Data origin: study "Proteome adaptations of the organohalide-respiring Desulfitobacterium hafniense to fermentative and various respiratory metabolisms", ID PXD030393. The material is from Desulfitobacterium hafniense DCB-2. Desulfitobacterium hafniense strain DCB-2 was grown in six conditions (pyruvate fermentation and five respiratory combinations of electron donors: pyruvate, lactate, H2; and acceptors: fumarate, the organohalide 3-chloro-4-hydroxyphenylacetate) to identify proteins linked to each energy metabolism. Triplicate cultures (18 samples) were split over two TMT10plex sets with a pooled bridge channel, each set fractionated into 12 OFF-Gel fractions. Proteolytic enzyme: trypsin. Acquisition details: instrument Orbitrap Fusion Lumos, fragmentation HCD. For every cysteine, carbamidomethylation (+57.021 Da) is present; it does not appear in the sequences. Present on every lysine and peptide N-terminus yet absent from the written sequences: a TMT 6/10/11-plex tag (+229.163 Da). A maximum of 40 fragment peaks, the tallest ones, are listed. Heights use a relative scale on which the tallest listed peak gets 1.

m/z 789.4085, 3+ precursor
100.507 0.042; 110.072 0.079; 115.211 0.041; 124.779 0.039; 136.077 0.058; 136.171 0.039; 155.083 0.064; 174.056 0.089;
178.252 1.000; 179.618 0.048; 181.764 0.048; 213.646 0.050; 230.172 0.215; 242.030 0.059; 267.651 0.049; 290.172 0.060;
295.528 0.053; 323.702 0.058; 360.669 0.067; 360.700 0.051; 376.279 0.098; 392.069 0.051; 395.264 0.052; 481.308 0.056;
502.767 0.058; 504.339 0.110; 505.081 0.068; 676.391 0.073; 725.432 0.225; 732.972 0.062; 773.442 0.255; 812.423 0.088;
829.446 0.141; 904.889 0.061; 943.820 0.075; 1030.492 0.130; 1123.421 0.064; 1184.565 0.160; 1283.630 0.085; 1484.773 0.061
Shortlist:
* TYFGNW[Dioxidation]PGVYFPGDGAK, 0.90
Chemical formula: C107[13C]8H158N22[15N]2O30
Backbone bonds with an ion: 8 of 16
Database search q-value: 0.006
From protein: Acetyl-coenzyme A synthetase (acsA, B8FTY5)
Position in protein: 485-501
Taxon: Desulfitobacterium hafniense
Order taken from the database: T1-N5, P7-G8, Y10-F11, G13-D14, G15-A16
Interpreted peaks:
* 136.077 = immonium Y
* 230.172 = tag ion
* 376.279 = y1
* 504.339 = y3
* 676.391 = y5
* 773.442 = y6
* 812.423 = b5
* 1030.492 = b6
* 1184.565 = b8
* 1283.630 = b9